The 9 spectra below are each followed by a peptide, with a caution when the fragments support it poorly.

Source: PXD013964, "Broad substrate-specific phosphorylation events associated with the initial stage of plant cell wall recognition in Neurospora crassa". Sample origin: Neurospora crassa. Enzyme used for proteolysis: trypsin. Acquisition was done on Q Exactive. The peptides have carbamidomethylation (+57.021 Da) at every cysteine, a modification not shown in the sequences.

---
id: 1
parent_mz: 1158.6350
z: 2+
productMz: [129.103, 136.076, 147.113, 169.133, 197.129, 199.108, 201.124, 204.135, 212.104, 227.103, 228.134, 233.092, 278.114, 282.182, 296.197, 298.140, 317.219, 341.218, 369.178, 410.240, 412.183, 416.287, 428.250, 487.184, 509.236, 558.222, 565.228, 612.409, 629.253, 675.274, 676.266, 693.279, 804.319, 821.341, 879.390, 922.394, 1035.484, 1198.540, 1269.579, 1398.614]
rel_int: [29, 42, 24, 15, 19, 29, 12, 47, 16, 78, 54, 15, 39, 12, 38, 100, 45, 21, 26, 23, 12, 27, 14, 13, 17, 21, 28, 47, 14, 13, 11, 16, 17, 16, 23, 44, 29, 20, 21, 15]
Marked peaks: 147.113 = y1 +K, 204.135 = y2 +G, 317.219 = y3 +L, 416.287 = y4 +V, 612.409 = y6 +PV, 228.134 = b2 +VQ, 341.218 = b3 +L, 428.250 = b4 +S, 129.103 = y1-H2O, 410.240 = b4-H2O, 296.197 = internal PVV
Peptide call: VQLSLVANPSHLEAEDPVVLGK picked at isotope +1
Estimated confidence: 90%
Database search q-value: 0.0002
Stretches of unproven order: V1-Q2, L5-D16, P17-V18

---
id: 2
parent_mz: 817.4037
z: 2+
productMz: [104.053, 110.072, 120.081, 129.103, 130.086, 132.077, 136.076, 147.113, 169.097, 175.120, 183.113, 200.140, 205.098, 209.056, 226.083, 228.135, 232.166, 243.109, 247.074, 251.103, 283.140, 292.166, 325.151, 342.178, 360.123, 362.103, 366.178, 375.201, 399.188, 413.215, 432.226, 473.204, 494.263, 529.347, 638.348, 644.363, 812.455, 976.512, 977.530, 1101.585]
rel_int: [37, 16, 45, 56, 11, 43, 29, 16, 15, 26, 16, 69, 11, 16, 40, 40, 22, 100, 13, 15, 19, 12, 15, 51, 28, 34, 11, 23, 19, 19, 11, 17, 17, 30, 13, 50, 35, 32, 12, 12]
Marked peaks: none made
Peptide call: unidentified

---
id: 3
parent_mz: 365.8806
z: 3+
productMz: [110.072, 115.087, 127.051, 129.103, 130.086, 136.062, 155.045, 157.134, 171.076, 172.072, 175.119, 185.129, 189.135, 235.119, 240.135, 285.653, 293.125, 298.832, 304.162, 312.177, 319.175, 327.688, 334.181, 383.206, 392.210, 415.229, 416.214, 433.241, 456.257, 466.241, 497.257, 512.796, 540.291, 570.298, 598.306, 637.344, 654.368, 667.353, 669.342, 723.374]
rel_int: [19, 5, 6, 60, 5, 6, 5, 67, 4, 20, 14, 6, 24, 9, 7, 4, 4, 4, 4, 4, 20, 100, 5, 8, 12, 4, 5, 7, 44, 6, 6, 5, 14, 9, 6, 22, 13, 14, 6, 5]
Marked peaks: 175.119 = y1 +R, 304.162 = y2 +D[+14.0157], 654.368 = y5 +PPR, 327.688 = y5 2+, 392.210 = y6 2+ +E, 456.257 = y7 2+ +K, 512.796 = y8 2+ +L, 185.129 = b2 +AL, 540.291 = y4-NH3, 637.344 = y5-NH3, 319.175 = y5-NH3 2+, 383.206 = y6-H2O 2+, 157.134 = a2
Peptide call: ALKEPPRD[+14.0157]R
Estimated confidence: 65%
Other contenders: ALKEPPR[+14.0157]DR, 10%; ALKEPPRDR[+14.0157], 10%
The doubt is over which residue is modified.

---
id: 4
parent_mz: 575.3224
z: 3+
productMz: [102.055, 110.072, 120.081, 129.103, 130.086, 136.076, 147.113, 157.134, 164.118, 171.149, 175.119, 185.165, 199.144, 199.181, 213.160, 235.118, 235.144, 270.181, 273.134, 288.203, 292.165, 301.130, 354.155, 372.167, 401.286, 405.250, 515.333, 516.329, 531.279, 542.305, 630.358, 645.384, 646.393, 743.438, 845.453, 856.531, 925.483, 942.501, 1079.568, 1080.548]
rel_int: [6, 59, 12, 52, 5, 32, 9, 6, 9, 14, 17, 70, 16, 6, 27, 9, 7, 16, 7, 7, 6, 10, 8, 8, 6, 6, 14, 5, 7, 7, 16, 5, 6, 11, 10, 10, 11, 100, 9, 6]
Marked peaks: none made
Peptide call: unidentified

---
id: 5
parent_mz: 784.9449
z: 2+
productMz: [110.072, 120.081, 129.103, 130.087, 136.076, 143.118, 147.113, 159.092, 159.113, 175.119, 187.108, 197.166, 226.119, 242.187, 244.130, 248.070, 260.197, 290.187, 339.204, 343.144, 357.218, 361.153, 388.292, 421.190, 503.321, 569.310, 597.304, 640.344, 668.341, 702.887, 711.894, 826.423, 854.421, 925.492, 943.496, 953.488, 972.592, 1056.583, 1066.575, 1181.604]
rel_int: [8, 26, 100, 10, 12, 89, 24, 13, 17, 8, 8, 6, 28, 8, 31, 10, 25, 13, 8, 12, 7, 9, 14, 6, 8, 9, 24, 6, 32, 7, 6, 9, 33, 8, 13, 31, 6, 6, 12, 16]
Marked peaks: 147.113 = y1 +K, 260.197 = y2 +L, 388.292 = y3 +K, 503.321 = y4 +D, 972.592 = y8, 597.304 = b5, 668.341 = b6 +A, 854.421 = b7 +W, 953.488 = b8 +V, 1066.575 = b9 +L, 1181.604 = b10 +D, 711.894 = b12 2+ +KL, 129.103 = y1-H2O, 130.087 = y1-NH3, 242.187 = y2-H2O, 702.887 = b12-H2O 2+, 569.310 = a5, 640.344 = a6, 826.423 = a7, 925.492 = a8, 244.130 = internal DK, 290.187 = internal FK[+14.0157], 421.190 = internal YAW, 120.081 = immonium F, 136.076 = immonium Y, 159.092 = immonium W
Peptide call: GSFK[+14.0157]YAWVLDKLK
Estimated confidence: 85%
Other contenders: something unlisted, 15%
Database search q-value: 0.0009
Stretches of unproven order: G1-Y5

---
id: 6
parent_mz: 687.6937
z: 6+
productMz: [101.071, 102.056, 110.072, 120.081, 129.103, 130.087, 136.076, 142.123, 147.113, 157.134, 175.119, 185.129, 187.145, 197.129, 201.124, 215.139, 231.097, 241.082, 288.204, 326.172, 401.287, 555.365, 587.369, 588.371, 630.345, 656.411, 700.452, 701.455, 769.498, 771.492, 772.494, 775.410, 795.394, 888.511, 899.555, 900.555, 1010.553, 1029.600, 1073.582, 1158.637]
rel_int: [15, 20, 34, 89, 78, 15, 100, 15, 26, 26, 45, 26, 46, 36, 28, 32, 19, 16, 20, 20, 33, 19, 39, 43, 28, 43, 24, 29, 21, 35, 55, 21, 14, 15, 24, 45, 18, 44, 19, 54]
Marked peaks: 147.113 = y1 +K, 1010.553 = y20 2+, 630.345 = b6, 129.103 = y1-H2O, 130.087 = y1-NH3, 775.410 = b7-H2O, 101.071 = immonium Q, 102.056 = immonium E, 110.072 = immonium H, 120.081 = immonium F, 136.076 = immonium Y
Peptide call: TGKETLYDLEDKINFSVFPGHQGGPHN[+0.9840]HTITALAVALK picked at isotope +1
Estimated confidence: 25%
Other contenders: TGKETLYDLEDKINFSVFPGHQGGPHNHTITALAVALK picked at isotope +2, 10%; TGKETLYDLEDKINFSVFPGHQ[+0.9840]GGPHNHTITALAVALK picked at isotope +1, 5%; TGKETLYDLEDKIN[+0.9840]FSVFPGHQGGPHNHTITALAVALK picked at isotope +1, 5%; something unlisted, 55%
The 1 Da shift has two readings: isotope or deamidation.

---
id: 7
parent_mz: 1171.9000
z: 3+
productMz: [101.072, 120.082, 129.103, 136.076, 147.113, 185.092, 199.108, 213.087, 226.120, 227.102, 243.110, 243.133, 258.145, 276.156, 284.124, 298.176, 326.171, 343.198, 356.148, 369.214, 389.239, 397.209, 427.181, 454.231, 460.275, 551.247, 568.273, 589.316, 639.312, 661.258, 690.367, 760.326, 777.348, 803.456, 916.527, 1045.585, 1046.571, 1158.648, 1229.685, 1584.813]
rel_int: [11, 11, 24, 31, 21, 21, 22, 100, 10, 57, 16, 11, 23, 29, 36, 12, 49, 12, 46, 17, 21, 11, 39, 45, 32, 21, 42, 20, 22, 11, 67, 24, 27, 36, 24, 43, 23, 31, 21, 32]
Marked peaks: none made
Peptide call: not identified

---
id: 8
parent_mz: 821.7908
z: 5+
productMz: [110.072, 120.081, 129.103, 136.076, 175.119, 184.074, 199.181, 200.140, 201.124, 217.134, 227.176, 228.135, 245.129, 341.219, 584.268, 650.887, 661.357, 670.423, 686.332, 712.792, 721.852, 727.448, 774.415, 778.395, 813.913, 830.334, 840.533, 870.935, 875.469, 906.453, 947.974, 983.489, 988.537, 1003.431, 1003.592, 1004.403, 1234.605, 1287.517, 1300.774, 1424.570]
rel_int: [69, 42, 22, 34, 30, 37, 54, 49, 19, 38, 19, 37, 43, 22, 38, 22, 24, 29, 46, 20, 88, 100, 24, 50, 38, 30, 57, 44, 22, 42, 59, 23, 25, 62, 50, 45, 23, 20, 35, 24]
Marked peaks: 175.119 = y1 +R, 584.268 = y4 +MFM, 830.334 = y6 +MD, 1287.517 = y10, 1424.570 = y11 +H, 712.792 = y11 2+, 1003.431 = y16 2+, 774.415 = b6, 875.469 = b7 +T, 1234.605 = b10 +PMM, 686.332 = b11 2+ +H, 721.852 = b12 2+ +A, 778.395 = b13 2+ +I, 813.913 = b14 2+ +A, 870.935 = b16 2+ +GG, 906.453 = b17 2+ +A, 947.974 = b18-H2O 2+, 983.489 = b19-H2O 2+, 201.124 = internal VT, 217.134 = internal PF-CO, 245.129 = internal PF, 110.072 = immonium H, 120.081 = immonium F
Peptide call: RFIEVETPMMHAIAGGATALPFVTHHNDLDMDMFMR picked at isotope +3
Estimated confidence: 90%
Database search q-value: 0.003
Stretches of unproven order: R1-E6, P8-M10, T18-L20, P21-H25, N27-D30, M31-D32, M33-M35

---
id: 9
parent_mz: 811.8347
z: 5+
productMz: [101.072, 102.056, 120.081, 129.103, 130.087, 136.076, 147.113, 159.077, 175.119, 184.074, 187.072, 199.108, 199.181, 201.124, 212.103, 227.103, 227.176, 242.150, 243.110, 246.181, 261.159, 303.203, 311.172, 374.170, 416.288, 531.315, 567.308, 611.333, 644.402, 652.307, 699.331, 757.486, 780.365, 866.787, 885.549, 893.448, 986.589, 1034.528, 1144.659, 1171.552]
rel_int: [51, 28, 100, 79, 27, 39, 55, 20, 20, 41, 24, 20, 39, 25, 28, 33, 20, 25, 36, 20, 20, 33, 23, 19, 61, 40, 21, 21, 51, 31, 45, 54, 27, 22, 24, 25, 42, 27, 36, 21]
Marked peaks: 147.113 = y1 +K, 246.181 = y2 +V, 303.203 = y3 +G, 416.288 = y4 +L, 531.315 = y5 +D, 644.402 = y6 +L, 757.486 = y7 +L, 885.549 = y8 +Q, 986.589 = y9 +T, 1144.659 = y11 +SA, 243.110 = b2 +QN, 611.333 = b11 2+, 129.103 = y1-H2O, 130.087 = y1-NH3, 1034.528 = b9-NH3, 567.308 = b10-NH3 2+, 101.072 = a1, 159.077 = internal TG, 187.072 = internal GE, 199.181 = internal LL-CO, 201.124 = internal IS, 212.103 = internal PN, 227.176 = internal LL, 242.150 = internal LQ, 311.172 = internal PNV, 102.056 = immonium E, 120.081 = immonium F
Peptide call: QNLQKPNVEVAAQNVFNKPNGAFTGEISATQLLDLGVK picked at isotope +2
Estimated confidence: 40%
Other contenders: QNLQKPNVEVAAQNVFNKPN[+0.9840]GAFTGEISATQLLDLGVK picked at isotope +1, 30%; QNLQKPNVEVAAQN[+0.9840]VFNKPNGAFTGEISATQLLDLGVK picked at isotope +1, 10%; QNLQKPNVEVAAQNVFN[+0.9840]KPNGAFTGEISATQLLDLGVK picked at isotope +1, 5%; something unlisted, 15%
The 1 Da shift has two readings: isotope or deamidation.